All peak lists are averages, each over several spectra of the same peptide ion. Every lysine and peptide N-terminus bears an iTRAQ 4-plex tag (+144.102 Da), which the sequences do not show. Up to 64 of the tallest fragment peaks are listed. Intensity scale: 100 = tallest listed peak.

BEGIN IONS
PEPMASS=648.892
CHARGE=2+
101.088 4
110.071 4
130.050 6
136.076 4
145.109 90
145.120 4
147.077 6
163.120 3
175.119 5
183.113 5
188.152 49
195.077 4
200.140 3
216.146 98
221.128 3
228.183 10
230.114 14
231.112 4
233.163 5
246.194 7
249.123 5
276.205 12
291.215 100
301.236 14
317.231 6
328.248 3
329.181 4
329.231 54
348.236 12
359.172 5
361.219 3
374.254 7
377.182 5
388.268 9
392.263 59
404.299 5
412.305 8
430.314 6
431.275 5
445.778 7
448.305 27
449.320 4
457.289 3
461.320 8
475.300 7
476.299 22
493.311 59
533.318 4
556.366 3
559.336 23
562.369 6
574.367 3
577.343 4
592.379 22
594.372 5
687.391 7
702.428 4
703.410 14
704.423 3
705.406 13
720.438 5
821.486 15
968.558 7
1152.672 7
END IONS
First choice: ALFTQVTTK
P(correct): 0.99
Mods: only the fixed ones
Monoisotopic mass: 1295.7693 Da
Cleavages seen: 8 of 8
Protein match: Uncharacterized protein At2g37660, chloroplastic (At2g37660, O80934)
Location: 316-324
Species: Arabidopsis thaliana
Stretches of unproven order: none
Ion assignments: 291.215 is y1, 216.146 is b1, 145.109 is cleaved tag, 493.311 is y3, 392.263 is y2, 329.231 is b2, 188.152 is a1, 448.305 is a3, 559.336 is b4-H2O, 592.379 is y4, 476.299 is b3, 821.486 is y6, 301.236 is a2, 230.114 is int. TQ, 703.410 is y5-NH3, 705.406 is b5, 968.558 is y7, 475.300 is y3-H2O, 687.391 is b5-H2O, 374.254 is y2-H2O, 720.438 is y5, 249.123 is int. FT, 359.172 is int. FTQ-H2O, 377.182 is int. FTQ, 231.112 is int. FT-H2O, 702.428 is y5-H2O, 329.181 is int. TQV, 577.343 is b4, 574.367 is y4-H2O, 221.128 is int. FT-CO, 704.423 is y5-NH3 isotope

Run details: Sample origin: Arabidopsis thaliana. Ion dissociation was performed by HCD.